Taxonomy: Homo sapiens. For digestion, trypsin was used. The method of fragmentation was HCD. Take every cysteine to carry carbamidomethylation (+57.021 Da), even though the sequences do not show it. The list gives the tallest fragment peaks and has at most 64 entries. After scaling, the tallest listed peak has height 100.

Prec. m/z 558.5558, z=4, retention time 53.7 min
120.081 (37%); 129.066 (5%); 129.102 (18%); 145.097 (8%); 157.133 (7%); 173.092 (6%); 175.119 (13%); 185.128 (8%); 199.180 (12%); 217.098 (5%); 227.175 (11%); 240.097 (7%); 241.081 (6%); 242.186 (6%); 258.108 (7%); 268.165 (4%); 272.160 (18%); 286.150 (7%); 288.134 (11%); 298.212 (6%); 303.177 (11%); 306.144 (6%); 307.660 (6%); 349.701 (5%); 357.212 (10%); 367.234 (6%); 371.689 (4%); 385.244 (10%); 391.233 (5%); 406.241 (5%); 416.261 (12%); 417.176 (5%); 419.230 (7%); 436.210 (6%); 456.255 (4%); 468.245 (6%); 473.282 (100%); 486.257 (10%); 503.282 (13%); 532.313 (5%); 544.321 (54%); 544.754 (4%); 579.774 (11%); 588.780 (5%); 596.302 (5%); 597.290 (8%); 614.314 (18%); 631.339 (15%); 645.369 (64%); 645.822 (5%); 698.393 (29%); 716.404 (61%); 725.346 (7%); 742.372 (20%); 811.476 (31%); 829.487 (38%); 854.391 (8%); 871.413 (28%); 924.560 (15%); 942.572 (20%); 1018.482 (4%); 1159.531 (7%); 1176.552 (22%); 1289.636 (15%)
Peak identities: y1 +R 175.12, y2 +Q 303.18, y3 +L 416.26, y4 +G 473.28, y5 +A 544.32, y6 +T 645.37, y7 +A 716.40, y8 +L 829.49, y9 +I 942.57, b2 +KL 242.19, b3 +D 357.21, b4 +E 486.26, b5 +Q 614.31, b5²⁺ 307.66, b6 +Q 742.37, b6²⁺ 371.69, b7 +E 871.41, b7²⁺ 436.21, b8 +F 1018.48, b10 +SA 1176.55, b10²⁺ 588.78, b11 +I 1289.64, y2-NH3 286.15, y4-NH3 456.26, y7-H2O 698.39, y7-H2O²⁺ 349.70, y8-H2O 811.48, y8-H2O²⁺ 406.24, y9-H2O 924.56, b4-H2O 468.25, b5-H2O 596.30, b5-NH3 597.29, b6-NH3 725.35, b7-NH3 854.39, b10-NH3 1159.53, b10-H2O²⁺ 579.77, int AG 129.07, int AT-CO 145.10, int AI-CO 157.13, int AT 173.09, int AI 185.13, int II-CO 199.18, int II 227.18, int EQ-H2O 240.10, int EQ 258.11, int SAI 272.16, int FSA-H2O 288.13, int AII 298.21, int FSA 306.14, int SAII 385.24, int FSAI 419.23, imm F 120.08
Best match: KLDEQQEFSAIILATAGLQR
Confidence in the match: near certain, 99%
Mass error: -0.7 ppm
Precursor neutral mass: 2230.194 Da
Order taken from the database: K1-L2, S9-A10